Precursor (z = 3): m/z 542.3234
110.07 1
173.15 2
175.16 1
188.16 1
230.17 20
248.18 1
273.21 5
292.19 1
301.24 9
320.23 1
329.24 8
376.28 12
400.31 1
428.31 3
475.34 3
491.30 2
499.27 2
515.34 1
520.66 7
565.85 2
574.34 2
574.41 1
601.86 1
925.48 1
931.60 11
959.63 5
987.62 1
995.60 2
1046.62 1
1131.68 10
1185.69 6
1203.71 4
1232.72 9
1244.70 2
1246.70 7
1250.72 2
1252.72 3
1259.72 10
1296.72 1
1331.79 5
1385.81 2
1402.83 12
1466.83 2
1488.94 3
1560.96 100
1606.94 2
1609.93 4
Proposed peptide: [TMT6plex]-VVSDK[TMT6plex]M[Oxidation]DK[TMT6plex]
Est. probability: 90%
PTMs: a TMT 6/10/11-plex tag on the N-terminus, a TMT 6/10/11-plex tag on K5, oxidation on M6 and a TMT 6/10/11-plex tag on K8 | Explained intensity: 32% | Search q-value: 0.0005 | Protein: Small ribosomal subunit protein uS17 (rpsQ, Q99S30) | Protein positions: 14-21 | Protein's organism: Staphylococcus aureus
Ion assignments:
tag ion: 230.17
y1: 376.28
y4-CH4SO: 931.60
a1: 301.24
y7-CH4SO: 1232.72
b1: 329.24
b7-CH4SO: 1185.69
a5: 959.63
b2: 428.31
y2: 491.30
y3-CH4SO: 574.34
y4: 995.60
b5: 987.62
y7: 1296.72
a2: 400.31
y5-CH4SO: 1046.62
b3: 515.34

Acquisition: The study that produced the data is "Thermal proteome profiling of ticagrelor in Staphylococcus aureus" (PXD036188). The sample under study is from Staphylococcus aureus. Cleavage enzyme: trypsin. Measured on Q Exactive.